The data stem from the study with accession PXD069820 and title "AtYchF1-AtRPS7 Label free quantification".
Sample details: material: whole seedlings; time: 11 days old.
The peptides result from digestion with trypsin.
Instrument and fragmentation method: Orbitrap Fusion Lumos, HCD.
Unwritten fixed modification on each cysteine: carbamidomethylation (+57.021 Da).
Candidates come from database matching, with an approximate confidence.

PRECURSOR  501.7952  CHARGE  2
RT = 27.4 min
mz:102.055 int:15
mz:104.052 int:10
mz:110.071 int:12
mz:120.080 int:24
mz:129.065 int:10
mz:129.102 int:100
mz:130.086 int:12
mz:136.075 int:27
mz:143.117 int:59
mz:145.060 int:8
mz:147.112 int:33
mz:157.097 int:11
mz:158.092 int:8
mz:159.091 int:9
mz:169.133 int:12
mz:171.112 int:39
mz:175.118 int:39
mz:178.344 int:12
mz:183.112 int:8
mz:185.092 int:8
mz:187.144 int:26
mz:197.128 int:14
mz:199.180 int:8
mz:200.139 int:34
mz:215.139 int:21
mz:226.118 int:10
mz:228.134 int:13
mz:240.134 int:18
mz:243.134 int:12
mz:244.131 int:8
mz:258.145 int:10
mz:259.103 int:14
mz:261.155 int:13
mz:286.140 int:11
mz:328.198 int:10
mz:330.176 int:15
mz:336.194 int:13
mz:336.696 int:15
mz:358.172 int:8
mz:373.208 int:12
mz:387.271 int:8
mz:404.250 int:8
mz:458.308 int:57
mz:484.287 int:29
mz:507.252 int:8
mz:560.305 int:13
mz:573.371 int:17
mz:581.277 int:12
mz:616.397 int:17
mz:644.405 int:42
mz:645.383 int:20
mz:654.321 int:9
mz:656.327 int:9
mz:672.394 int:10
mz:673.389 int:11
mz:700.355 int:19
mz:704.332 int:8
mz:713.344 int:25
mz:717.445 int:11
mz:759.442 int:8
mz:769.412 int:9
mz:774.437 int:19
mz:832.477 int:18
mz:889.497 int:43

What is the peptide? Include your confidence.
LGDTIVASVK, probability 99%

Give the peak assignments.
129.10	y1-H2O
130.09	y1-NH3
143.12	a2
147.11	y1
171.11	b2
258.15	a3
286.14	b3
404.25	y4
616.40	y6
717.45	y7
832.48	y8
889.50	y9

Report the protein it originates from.
Large ribosomal subunit protein uL14mz (HLP, Q93Z17), residues 79 to 88; number of other genes with the same peptide: 2.

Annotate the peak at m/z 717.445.
At m/z 717.445 the ion is y7, which denotes the last 7 residues (TIVASVK), charge 1+.